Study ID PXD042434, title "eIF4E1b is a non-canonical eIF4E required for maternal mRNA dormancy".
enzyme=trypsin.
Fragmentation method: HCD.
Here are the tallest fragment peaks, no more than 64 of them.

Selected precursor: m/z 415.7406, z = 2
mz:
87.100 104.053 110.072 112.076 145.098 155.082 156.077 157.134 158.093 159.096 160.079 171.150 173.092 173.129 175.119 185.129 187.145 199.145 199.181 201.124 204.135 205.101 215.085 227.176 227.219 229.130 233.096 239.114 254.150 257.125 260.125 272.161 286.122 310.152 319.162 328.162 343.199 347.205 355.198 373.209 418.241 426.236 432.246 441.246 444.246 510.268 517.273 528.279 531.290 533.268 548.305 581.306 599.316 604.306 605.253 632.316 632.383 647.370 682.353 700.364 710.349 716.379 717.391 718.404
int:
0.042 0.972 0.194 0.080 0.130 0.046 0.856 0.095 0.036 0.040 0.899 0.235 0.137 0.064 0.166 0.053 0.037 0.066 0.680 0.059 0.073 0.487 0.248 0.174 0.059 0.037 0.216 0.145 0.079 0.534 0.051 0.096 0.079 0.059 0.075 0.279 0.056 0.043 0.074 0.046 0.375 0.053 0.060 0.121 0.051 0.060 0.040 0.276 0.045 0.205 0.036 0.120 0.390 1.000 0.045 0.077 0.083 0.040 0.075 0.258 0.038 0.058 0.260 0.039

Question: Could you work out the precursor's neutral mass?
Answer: Multiplying (m/z − 1.00728) by 2 gives a neutral mass of 829.467 Da.

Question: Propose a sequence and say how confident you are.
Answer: LLADATAR
Reliability: 99%
Other possibilities: none in contention

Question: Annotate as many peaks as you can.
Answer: 158.093 (y_1-17); 175.119 (y_1); 199.181 (a_2); 227.176 (b_2); 229.130 (y_2-17); 347.205 (y_3); 418.241 (y_4); 533.268 (y_5); 604.306 (y_6); 700.364 (y_7-17); 717.391 (y_7)

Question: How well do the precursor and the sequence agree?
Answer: The m/z should be 415.7402 in theory, so the error is +1.1 ppm.

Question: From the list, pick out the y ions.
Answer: y1, y3, y4, y5, y6 and y7.

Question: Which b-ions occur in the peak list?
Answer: b2.

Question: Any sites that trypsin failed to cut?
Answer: None were missed.